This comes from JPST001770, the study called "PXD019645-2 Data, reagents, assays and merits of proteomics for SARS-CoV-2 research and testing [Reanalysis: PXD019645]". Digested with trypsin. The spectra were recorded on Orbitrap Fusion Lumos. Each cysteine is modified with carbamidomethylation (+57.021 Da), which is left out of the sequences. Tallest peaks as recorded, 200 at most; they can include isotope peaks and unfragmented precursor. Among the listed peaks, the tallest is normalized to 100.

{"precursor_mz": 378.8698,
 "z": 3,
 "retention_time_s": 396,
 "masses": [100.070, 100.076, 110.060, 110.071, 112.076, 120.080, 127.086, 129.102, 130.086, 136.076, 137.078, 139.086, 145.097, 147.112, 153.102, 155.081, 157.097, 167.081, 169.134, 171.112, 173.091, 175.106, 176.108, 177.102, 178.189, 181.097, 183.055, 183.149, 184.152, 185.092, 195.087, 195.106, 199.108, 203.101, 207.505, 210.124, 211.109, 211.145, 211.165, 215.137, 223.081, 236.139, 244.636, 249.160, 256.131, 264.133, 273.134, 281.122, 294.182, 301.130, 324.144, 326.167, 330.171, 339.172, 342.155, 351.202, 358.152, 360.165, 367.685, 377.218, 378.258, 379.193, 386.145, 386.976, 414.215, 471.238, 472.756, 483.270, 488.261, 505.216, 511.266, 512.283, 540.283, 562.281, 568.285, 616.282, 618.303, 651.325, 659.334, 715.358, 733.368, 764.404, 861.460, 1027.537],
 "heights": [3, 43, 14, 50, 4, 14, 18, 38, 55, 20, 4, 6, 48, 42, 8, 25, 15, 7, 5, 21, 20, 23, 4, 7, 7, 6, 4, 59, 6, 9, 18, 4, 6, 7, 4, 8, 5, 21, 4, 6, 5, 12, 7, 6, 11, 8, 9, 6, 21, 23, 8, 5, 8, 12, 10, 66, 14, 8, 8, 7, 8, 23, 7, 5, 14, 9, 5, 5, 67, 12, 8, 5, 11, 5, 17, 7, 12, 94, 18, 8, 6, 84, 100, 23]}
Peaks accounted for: 147.112: y1 +K; 294.182: y2 +F; 351.202: y3 +G; 488.261: y4 +H; 244.636: y4(2+); 651.325: y5 +Y; 326.167: y5(2+); 764.404: y6 +L; 861.460: y7 +P; 173.091: b2 +AT; 129.102: y1-H2O; 130.086: y1-NH3; 471.238: y4-NH3; 472.756: y8-H2O(2+); 155.081: b2-H2O; 256.131: b3-H2O; 145.097: a2; 171.112: int. TP-CO; 175.106: int. TT-CO; 181.097: int. TP-H2O; 183.149: int. PL-CO; 185.092: int. TT-H2O; 195.087: int. HG; 199.108: int. TP; 203.101: int. TT; 211.145: int. PL; 273.134: int. YH-CO; 301.130: int. YH; 342.155: int. HGF; 358.152: int. YHG; 414.215: int. LYH; 505.216: int. YHGF; 511.266: int. PLYH; 568.285: int. PLYHG; 715.358: int. PLYHGF; 110.071: imm H; 120.080: imm F; 136.076: imm Y; 137.078: imm Y+i; 176.108: int. TT-CO+i; 184.152: int. PL-CO+i
Potential peptides:
  ATTPLYHGFK, probability 0.99
Modified residues: none | Chemical formula: C54H79N13O14 | Precursor error: +0.6 ppm | Share of listed intensity explained: 73% | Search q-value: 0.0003 | Order taken from the database: A1-T2